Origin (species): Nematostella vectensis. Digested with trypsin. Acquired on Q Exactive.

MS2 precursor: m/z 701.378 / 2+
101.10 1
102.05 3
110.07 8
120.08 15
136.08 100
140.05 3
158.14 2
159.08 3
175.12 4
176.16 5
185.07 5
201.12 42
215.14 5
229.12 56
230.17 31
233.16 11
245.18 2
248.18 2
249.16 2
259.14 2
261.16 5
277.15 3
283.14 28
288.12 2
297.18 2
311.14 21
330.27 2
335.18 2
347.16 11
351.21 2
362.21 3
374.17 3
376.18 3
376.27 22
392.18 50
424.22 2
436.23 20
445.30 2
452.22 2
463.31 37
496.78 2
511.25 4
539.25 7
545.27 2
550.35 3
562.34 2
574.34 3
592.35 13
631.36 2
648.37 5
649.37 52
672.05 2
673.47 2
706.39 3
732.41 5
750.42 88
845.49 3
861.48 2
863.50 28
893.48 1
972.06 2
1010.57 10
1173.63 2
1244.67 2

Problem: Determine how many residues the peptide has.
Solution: Residues: 10.

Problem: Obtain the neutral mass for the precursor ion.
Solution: Computed: 1400.741 Da. Method: (m/z − 1.00728) × 2.

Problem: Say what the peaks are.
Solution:
102.05	imm E
120.08	imm F
136.08	imm Y
159.08	internal-TG
201.12	a2
215.14	internal-IT
229.12	b2
230.17	whole tag
233.16	internal-FI-CO
249.16	internal-IY-CO
261.16	internal-FI
277.15	internal-IY
283.14	internal-YF-CO
288.12	internal-TGE
311.14	internal-YF
362.21	internal-FIT
374.17	b3-H2O
376.27	y1
392.18	b3
424.22	internal-IYF
445.30	y2-H2O
463.31	y2
496.78	y7-H2O 2+
511.25	a4
539.25	b4
574.34	y3-H2O
592.35	y3
631.36	y4-H2O
649.37	y4
732.41	y5-H2O
750.42	y5
845.49	y6-H2O
863.50	y6
1010.57	y7
1173.63	y8

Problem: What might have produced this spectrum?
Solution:
1. DIYFITGESK[TMT6plex] (0.99)